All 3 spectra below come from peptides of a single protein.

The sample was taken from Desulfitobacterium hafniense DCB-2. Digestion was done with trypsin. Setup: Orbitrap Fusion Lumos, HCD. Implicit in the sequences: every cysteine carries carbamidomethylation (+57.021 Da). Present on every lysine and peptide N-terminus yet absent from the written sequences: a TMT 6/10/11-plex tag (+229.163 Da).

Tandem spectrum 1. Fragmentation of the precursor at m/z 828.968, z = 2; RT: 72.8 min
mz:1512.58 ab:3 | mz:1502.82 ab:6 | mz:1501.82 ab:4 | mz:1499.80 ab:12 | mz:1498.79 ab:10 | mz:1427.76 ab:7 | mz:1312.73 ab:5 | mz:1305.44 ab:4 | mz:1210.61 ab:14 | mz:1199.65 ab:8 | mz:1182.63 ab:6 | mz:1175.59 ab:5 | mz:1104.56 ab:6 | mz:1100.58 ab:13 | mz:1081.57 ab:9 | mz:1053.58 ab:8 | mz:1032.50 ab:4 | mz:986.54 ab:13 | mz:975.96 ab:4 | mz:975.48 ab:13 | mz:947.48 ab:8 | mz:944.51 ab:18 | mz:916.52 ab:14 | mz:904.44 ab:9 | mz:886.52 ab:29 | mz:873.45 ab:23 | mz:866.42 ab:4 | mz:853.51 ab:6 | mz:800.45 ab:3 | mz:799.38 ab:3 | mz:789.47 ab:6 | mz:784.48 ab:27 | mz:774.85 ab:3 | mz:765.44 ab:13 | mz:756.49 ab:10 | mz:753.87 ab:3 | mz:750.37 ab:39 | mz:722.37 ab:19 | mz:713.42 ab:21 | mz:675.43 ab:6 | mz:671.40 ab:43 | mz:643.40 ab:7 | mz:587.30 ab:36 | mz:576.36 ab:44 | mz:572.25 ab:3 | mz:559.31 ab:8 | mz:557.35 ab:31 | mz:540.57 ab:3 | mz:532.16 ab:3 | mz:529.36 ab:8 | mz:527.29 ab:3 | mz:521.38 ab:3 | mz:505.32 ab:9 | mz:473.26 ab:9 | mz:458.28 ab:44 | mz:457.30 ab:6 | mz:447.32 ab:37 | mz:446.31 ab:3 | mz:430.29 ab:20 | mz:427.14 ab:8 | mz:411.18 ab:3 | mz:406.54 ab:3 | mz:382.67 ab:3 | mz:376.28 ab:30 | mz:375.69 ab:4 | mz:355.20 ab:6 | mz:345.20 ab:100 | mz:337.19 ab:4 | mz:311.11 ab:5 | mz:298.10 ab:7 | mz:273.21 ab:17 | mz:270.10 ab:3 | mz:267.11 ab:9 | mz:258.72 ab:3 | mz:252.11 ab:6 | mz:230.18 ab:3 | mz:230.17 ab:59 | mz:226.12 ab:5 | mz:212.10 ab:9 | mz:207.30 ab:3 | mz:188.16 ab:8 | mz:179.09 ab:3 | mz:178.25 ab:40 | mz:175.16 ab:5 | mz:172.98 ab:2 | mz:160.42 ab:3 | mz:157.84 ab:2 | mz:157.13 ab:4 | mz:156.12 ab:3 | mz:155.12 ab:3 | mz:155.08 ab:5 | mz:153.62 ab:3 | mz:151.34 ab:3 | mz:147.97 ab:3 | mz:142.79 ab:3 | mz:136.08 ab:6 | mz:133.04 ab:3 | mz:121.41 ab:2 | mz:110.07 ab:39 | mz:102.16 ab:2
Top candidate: DIVNLCHEAK
Assignment confidence: firm, 99%
Fragment matches: imm(H) (110.07) | imm(C(cam)) (133.04) | whole tag (230.17) | internal HE (267.11) | internal CH-28 (270.10) | internal CH (298.10) | b(1) (345.20) | y(1) (376.28) | internal LCH (411.18) | internal CHE (427.14) | a(2) (430.29) | y(2) (447.32) | b(2) (458.28) | a(3) (529.36) | b(3) (557.35) | y(3) (576.36) | a(4) (643.40) | b(4) (671.40) | y(4) (713.42) | a(5) (756.49) | b(5) (784.48) | y(5) (873.45) | a(6) (916.52) | b(6) (944.51) | y(6) (986.54) | a(7) (1053.58) | b(7) (1081.57) | y(7) (1100.58) | y(8)-17 (1182.63) | y(8) (1199.65) | b(8) (1210.61) | y(9) (1312.73)

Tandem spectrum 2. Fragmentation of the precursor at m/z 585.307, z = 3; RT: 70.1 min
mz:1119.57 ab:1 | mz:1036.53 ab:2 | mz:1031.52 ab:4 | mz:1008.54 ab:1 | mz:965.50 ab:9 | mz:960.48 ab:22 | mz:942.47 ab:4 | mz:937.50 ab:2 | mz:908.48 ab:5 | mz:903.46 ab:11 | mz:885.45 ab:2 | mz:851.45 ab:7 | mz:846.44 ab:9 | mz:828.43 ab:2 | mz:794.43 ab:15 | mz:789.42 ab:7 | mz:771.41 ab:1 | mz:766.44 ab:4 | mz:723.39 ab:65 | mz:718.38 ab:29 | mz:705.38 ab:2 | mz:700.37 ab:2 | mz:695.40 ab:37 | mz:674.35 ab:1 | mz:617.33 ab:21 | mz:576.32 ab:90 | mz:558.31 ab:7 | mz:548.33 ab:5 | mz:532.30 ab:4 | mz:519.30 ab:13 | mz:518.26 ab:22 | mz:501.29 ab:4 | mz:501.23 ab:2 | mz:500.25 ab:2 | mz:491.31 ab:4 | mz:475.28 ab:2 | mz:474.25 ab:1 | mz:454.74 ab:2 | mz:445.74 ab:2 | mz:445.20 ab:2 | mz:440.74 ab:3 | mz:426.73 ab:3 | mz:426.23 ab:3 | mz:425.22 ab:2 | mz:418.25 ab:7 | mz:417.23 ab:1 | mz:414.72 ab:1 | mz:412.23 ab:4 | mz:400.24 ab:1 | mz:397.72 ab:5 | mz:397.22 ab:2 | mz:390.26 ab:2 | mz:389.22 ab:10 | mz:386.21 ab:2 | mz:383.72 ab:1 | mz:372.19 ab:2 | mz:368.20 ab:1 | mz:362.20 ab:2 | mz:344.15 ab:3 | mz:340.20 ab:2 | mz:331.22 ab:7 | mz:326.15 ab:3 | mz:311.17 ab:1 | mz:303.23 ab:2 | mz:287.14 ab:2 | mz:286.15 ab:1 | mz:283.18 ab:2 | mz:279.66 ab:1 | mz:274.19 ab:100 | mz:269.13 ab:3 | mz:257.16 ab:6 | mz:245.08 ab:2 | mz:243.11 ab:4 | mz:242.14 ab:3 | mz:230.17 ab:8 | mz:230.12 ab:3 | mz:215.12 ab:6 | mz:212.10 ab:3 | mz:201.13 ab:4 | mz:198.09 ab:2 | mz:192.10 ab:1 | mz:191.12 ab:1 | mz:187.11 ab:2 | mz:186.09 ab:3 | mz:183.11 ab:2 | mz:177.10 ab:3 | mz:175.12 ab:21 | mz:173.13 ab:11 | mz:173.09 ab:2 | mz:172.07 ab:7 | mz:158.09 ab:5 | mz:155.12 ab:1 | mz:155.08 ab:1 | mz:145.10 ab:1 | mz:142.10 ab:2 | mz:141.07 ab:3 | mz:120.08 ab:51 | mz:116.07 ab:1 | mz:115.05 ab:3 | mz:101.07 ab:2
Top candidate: TSTGFAGGGATVEDVR
Assignment confidence: firm, 99%
Fragment matches: internal GG (115.05) | imm(F) (120.08) | internal AT-28 (145.10) | internal AT-18 (155.08) | y(1)-17 (158.09) | internal GGG (172.07) | internal AT (173.09) | internal TV-28 (173.13) | y(1) (175.12) | internal TV-18 (183.11) | internal AGG (186.09) | internal TV (201.13) | internal GAT-18 (212.10) | internal GAT (230.12) | whole tag (230.17) | internal AGGG (243.11) | internal ED (245.08) | y(2)-17 (257.16) | y(2) (274.19) | internal GGAT (287.14) | a(1) (303.23) | b(1) (331.22) | internal VED (344.15) | y(3)-17 (372.19) | y(7)-18^2 (386.21) | y(3) (389.22) | a(2) (390.26) | b(2)-18 (400.24) | y(8)-18^2 (414.72) | b(2) (418.25) | internal TVED (445.20) | a(3) (491.31) | y(4)-18 (500.25) | y(4)-17 (501.23) | b(3)-18 (501.29) | y(4) (518.26) | b(3) (519.30) | a(4) (548.33) | b(4)-18 (558.31) | b(4) (576.32) | y(5) (617.33) | a(5) (695.40) | y(6)-18 (700.37) | b(5)-18 (705.38) | y(6) (718.38) | b(5) (723.39) | a(6) (766.44) | y(7)-18 (771.41) | y(7) (789.42) | b(6) (794.43) | y(8)-18 (828.43) | y(8) (846.44) | b(7) (851.45) | y(9)-18 (885.45) | y(9) (903.46) | b(8) (908.48) | a(9) (937.50) | y(10)-18 (942.47) | y(10) (960.48) | b(9) (965.50) | a(10) (1008.54) | y(11) (1031.52) | b(10) (1036.53) | b(11)-18 (1119.57)

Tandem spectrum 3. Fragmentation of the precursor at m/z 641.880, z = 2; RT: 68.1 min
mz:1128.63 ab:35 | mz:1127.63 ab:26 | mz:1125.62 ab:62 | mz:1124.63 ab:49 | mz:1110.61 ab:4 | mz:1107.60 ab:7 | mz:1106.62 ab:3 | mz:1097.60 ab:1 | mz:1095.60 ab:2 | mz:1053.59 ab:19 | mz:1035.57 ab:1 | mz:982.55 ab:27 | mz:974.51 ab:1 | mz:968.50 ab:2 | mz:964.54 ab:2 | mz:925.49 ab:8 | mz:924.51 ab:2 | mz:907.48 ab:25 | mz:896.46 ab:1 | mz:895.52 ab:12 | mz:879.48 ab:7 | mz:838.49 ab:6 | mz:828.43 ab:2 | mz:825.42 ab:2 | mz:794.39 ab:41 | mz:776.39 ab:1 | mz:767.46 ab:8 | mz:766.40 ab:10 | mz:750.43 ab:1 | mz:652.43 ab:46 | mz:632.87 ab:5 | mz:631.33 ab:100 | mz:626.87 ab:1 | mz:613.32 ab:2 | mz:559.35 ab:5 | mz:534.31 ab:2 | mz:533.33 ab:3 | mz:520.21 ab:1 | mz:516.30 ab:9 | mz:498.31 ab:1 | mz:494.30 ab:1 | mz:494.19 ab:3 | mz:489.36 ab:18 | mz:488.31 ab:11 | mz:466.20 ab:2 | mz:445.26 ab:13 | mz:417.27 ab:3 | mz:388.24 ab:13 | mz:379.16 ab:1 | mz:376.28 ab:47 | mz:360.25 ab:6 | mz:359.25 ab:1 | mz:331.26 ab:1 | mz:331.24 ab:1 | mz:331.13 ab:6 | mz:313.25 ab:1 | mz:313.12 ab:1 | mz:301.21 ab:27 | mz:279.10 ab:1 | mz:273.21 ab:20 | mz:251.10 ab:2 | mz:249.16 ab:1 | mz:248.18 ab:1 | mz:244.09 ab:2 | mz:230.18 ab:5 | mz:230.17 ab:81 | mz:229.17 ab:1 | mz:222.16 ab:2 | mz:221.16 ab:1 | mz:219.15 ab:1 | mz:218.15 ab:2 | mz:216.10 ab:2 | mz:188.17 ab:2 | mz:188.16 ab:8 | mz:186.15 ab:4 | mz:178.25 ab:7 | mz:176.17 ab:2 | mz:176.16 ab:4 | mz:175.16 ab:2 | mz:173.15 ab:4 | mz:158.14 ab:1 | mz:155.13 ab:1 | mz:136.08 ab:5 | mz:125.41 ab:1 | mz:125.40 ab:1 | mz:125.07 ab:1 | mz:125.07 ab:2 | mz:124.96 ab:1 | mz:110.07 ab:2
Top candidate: ASGADYIK
Assignment confidence: firm, 99%
Fragment matches: imm(Y) (136.08) | internal SGA (216.10) | whole tag (230.17) | internal GAD (244.09) | internal DY-28 (251.10) | a(1) (273.21) | internal DY (279.10) | b(1) (301.21) | internal SGAD (331.13) | y(1)-17 (359.25) | a(2) (360.25) | y(1) (376.28) | b(2) (388.24) | a(3) (417.27) | b(3) (445.26) | a(4) (488.31) | y(2) (489.36) | b(4) (516.30) | b(5)-18 (613.32) | b(5) (631.33) | parent-18^2 (632.87) | y(3) (652.43) | y(4)-17 (750.43) | a(6) (766.40) | y(4) (767.46) | b(6)-18 (776.39) | b(6) (794.39) | y(5) (838.49) | a(7) (879.48) | y(6) (895.52) | b(7) (907.48) | y(7)-18 (964.54) | y(7) (982.55)

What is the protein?
Deoxyribose-phosphate aldolase (deoC, B8FUK9).

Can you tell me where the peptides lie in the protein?
DIVNLCHEAK (23-32), ASGADYIK (149-156), TSTGFAGGGATVEDVR (157-172).

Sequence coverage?
Together they cover 34 out of 218 residues (16%).